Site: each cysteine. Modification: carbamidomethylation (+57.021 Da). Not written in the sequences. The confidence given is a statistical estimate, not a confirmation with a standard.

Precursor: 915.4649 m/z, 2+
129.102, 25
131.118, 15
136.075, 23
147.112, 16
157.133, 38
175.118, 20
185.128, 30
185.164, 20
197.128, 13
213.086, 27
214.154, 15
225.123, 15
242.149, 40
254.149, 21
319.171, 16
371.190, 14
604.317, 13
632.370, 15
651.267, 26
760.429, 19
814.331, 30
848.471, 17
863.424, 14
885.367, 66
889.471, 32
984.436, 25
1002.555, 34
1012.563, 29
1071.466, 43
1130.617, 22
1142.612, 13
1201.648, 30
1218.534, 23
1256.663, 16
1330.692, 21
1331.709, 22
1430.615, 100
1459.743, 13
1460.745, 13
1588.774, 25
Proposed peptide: LQEEEAQLEQSLLSGR, very high
Mods: none
Explained intensity: 34%
Bond coverage: 11 of 15
Source protein: Epidermal growth factor receptor substrate 15-like 1 (LOC115572394, A0A671YVW7)
Residues: 542-557
Species: Sparus aurata
Annotated peaks:
y_1: 175.118
a_2: 214.154
b_2-17: 225.123
b_2: 242.149
y_3: 319.171
b_3: 371.190
y_6: 632.370
y_7: 760.429
y_8: 889.471
y_9: 1002.555
y_10: 1130.617
y_11: 1201.648
y_12: 1330.692
y_13: 1459.743
y_13 iso1: 1460.745
y_14: 1588.774
Likely co-fragmented peptide: AISEPDFSVAYANMCR [z=2] - b_2 185.128, y_5 651.267, y_6 814.331, y_7 885.367, y_8 984.436, y_9 1071.466, y_10 1218.534, y_12 1430.615

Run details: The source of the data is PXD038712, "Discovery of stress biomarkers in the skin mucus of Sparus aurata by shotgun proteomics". In terms of species, the sample is from Sparus aurata. Conditions of this sample: material: skin mucus; treatment: hypoxia. Protease used: trypsin. Acquired on Q Exactive.